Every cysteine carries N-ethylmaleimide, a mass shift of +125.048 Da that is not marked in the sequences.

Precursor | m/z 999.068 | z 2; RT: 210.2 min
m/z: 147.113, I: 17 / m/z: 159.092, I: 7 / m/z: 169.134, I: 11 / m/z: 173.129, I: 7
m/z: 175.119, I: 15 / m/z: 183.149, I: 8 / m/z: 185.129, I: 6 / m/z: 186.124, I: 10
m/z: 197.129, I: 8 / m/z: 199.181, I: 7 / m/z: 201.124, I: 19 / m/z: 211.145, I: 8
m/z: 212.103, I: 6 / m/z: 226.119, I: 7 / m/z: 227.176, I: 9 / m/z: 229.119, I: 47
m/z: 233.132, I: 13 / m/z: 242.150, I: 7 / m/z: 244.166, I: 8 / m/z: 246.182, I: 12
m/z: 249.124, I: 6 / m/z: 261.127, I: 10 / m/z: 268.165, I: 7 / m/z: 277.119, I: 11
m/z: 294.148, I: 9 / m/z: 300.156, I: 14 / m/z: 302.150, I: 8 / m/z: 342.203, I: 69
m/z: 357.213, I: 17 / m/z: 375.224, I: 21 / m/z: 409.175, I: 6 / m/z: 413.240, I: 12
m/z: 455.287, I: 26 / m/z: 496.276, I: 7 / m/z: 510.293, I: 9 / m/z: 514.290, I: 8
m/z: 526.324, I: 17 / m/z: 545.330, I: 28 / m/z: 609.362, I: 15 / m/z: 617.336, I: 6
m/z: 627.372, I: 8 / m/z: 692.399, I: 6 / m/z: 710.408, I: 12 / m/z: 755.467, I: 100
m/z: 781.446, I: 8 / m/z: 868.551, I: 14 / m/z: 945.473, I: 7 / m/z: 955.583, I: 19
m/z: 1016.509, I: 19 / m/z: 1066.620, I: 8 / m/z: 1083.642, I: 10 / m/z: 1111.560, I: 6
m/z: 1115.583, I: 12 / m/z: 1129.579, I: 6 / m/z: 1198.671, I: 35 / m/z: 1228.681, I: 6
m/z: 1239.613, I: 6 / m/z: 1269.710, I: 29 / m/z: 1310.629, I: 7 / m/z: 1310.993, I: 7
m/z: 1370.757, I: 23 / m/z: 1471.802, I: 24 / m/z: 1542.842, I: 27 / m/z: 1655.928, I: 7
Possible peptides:
1. DLIIATTADQSLPIGIEVK	90%
Monoisotopic mass: 1996.1092 Da | Protein match: Nuclear pore membrane glycoprotein 210 (Gp210, A1Z6H7) | Residues whose order the peaks leave open: D1-L2, P13-I14, G15-I16
Marked peaks: y1 at 147.11, LP-CO internal at 183.15, IA internal at 185.13, LI-CO internal at 199.18, a2 at 201.12, LP internal at 211.15, LI internal at 227.18, b2 at 229.12, y2 at 246.18, PIG internal at 268.17, GIE internal at 300.16, b3 at 342.20, y3-H2O at 357.21, y3 at 375.22, IGIE internal at 413.24, b4 at 455.29, PIGIE internal at 510.29, b5 at 526.32, y5 at 545.33, b6-H2O at 609.36, b6 at 627.37, b7-H2O at 710.41, y7 at 755.47, b8-H2O at 781.45, y8 at 868.55, y9 at 955.58, y10-NH3 at 1066.62, y10 at 1083.64, b11-H2O at 1111.56, b11 at 1129.58, y11 at 1198.67, y12 at 1269.71, y13 at 1370.76, y14 at 1471.80, y15 at 1542.84, y16 at 1655.93

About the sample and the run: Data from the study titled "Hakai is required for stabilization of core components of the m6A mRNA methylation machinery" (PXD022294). The sample was prepared from Drosophila melanogaster. Sample conditions: strain: S2R+; material: cells; genotype: control knockdown (lacZ dsRNA). Proteolysis: trypsin. Run on Q Exactive Plus, fragmented with HCD.